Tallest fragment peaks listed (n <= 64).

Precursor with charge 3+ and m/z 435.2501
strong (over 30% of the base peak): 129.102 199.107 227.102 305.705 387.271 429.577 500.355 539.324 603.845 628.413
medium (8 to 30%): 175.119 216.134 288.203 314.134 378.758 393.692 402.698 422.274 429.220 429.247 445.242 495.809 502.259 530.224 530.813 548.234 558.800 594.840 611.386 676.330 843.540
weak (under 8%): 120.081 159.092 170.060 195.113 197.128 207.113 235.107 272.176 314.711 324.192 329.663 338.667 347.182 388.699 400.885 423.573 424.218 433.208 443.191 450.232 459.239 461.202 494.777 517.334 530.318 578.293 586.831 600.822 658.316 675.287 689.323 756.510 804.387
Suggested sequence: PESFSKQIVLR 0.99
Chemical formula: C59H98N16O17; Error: -0.9 ppm; Intensity explained: 79%; Bonds covered: 10 of 10; Stretches of unproven order: none
Annotation: y1 = 175.119, y2 = 288.203, y3 = 387.271, y4 = 500.355, y5 = 628.413, y5^2 = 314.711, y6 = 756.510, y6^2 = 378.758, y7 = 843.540, y7^2 = 422.274, y8^2 = 495.809, y9^2 = 539.324, y10^2 = 603.845, b2 = 227.102, b3 = 314.134, b4 = 461.202, b5 = 548.234, b6 = 676.330, b6^2 = 338.667, b7 = 804.387, b7^2 = 402.698, b8^2 = 459.239, y5-17 = 611.386, y9-18^2 = 530.318, y9-17^2 = 530.813, y10-18^2 = 594.840, b4-18 = 443.191, b5-18 = 530.224, b6-18 = 658.316, b6-18^2 = 329.663, b7-18^2 = 393.692, b8-18^2 = 450.232, a2 = 199.107, a4 = 433.208, precursor-18^3 = 429.247, precursor-17^3 = 429.577, int. SF-28 = 207.113, int. SK = 216.134, int. SF = 235.107, immonium F = 120.081

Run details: The sample: run type: standard. Frag. method: HCD. Origin: chemical peptide synthesis.